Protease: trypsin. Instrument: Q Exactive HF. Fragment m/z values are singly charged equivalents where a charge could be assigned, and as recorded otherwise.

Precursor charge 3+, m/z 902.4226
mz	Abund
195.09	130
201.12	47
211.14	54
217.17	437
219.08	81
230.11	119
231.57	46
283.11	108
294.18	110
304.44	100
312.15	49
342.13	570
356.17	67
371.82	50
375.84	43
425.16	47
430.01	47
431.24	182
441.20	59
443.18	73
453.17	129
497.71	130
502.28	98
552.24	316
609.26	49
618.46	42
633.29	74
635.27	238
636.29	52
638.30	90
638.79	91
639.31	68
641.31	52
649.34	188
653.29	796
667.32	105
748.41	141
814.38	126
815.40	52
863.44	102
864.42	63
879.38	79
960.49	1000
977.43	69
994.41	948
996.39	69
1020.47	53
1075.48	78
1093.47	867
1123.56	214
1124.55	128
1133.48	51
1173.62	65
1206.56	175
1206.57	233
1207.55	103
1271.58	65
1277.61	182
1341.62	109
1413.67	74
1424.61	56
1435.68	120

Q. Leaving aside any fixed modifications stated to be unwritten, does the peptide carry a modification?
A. Reportable modification: yes; oxidation on M15.

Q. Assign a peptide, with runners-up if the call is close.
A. HGEEVTPEDVLSAAM(ox)YPDVFAHFK
P(correct): 0.99

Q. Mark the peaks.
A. 195.09 -> b(2); 201.12 -> int VT; 219.08 -> int AM(ox); 230.11 -> int SAA; 294.18 -> y(2); 342.13 -> int PED; 356.17 -> int FAH; 431.24 -> y(3); 441.20 -> int PEDV; 443.18 -> int TPED; 453.17 -> b(4); 497.71 -> b(9)^2+; 502.28 -> y(4); 552.24 -> b(5); 635.27 -> b(6)-18; 638.30 -> b(12)-18^2+; 638.79 -> b(12)-18^2+ 13C; 641.31 -> int PEDVLS; 649.34 -> y(5); 653.29 -> b(6); 667.32 -> int PDVFAH; 748.41 -> y(6); 863.44 -> y(7); 879.38 -> b(8); 960.49 -> y(8); 994.41 -> b(9); 1093.47 -> b(10); 1123.56 -> y(9); 1206.56 -> b(11); 1341.62 -> y(11); 1435.68 -> b(14)

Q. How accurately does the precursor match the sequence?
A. The computed m/z is 902.4232; the error is therefore -0.7 ppm.

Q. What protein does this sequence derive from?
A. Pyruvate carboxylase, mitochondrial (PC, P11498), residues 998 to 1021.

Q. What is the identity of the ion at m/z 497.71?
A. The signal at m/z 497.71 is annotated b(9)^2+: the first 9 residues (HGEEVTPED), charge 2+.